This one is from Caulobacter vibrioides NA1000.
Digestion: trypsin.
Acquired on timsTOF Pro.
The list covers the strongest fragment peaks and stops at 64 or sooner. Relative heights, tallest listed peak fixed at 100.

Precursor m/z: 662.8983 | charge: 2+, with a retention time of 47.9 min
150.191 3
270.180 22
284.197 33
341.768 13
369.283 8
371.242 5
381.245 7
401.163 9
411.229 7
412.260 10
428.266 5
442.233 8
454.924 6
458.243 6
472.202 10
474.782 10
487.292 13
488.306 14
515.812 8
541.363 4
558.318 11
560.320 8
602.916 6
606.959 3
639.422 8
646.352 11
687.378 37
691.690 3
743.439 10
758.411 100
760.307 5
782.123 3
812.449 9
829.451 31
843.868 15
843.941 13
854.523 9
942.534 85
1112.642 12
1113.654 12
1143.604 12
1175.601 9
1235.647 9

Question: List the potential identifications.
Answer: VLGLLAAEALAQR
Assignment confidence: near certain

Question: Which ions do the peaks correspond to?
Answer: 270.180 -> b3 | 284.197 -> internal LGL | 487.292 -> y4 | 687.378 -> y6 | 758.411 -> y7 | 829.451 -> y8 | 942.534 -> y9 | 1112.642 -> y11 | 1113.654 -> y11 iso1

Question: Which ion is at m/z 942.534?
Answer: Assignment for m/z 942.534: y9, i.e. the last 9 residues (LAAEALAQR), charge 1+.

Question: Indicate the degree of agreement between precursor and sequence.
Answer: Against the calculated m/z of 662.9010, the error is -4.1 ppm.

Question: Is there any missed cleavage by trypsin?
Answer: None present.

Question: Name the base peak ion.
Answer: Peak m/z 758.411 -> y7: the last 7 residues (AEALAQR), charge 1+.